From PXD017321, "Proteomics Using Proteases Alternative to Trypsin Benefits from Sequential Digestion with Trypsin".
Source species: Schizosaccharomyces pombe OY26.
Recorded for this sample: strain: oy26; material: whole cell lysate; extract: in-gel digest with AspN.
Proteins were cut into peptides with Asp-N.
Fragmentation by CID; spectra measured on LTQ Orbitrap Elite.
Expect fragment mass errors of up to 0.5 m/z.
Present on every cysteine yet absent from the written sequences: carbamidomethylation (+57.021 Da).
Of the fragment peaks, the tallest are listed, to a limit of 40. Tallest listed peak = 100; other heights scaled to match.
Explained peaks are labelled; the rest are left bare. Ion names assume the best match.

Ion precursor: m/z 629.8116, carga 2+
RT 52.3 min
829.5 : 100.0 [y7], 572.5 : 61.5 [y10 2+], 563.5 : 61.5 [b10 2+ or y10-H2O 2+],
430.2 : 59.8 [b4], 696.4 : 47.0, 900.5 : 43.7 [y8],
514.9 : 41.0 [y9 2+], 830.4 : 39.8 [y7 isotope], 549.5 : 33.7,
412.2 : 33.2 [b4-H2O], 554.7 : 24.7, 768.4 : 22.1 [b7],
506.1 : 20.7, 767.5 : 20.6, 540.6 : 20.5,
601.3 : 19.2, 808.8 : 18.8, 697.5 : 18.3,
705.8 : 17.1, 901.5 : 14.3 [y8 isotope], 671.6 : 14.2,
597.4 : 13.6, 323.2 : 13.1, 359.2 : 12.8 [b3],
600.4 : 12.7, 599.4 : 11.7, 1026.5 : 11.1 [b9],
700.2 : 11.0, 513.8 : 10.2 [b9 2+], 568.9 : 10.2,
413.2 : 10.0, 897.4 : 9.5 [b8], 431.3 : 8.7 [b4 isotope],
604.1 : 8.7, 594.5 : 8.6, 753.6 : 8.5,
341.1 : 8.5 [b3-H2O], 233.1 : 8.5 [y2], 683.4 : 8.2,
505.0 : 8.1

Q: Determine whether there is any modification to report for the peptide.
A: The answer is no.

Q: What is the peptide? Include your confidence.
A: DDKAPKIEEVD
Confidence in the match: 0.99

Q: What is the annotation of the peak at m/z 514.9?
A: The peak at m/z 514.9 comes from y9 2+, that is, the last 9 residues (KAPKIEEVD), charge 2+.